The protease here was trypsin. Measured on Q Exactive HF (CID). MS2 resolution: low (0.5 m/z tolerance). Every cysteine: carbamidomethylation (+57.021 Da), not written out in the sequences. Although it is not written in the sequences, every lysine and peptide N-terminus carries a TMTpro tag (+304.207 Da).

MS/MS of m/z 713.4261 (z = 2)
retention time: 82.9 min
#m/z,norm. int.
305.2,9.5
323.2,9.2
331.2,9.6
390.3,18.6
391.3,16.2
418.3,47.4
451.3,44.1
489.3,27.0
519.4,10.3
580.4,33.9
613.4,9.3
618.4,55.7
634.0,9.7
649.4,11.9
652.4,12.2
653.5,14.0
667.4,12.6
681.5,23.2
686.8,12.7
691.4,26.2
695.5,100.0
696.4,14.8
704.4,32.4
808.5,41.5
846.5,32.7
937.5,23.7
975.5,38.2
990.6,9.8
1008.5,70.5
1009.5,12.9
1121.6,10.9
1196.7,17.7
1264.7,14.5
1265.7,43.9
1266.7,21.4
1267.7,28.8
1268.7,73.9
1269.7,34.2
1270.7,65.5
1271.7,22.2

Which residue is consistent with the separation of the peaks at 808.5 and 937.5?
The spacing comes out at 129.0. That corresponds to glutamate (E), residue mass 129.0.

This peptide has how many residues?
Residue count: 7.

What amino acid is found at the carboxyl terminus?
Lysine, written K.

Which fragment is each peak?
451.3 = y1 +K, 580.4 = y2 +E, 808.5 = y4 +VE, 937.5 = y5 +E, 1008.5 = y6 +A, 418.3 = b1 +L, 489.3 = b2 +A, 618.4 = b3 +E, 846.5 = b5 +VE, 975.5 = b6 +E, 691.4 = y3-H2O, 390.3 = a1, 704.4 = precursor-H2O++, 1009.5 = y6 13C

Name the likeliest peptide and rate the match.
LAEVEEK
Reliability: firm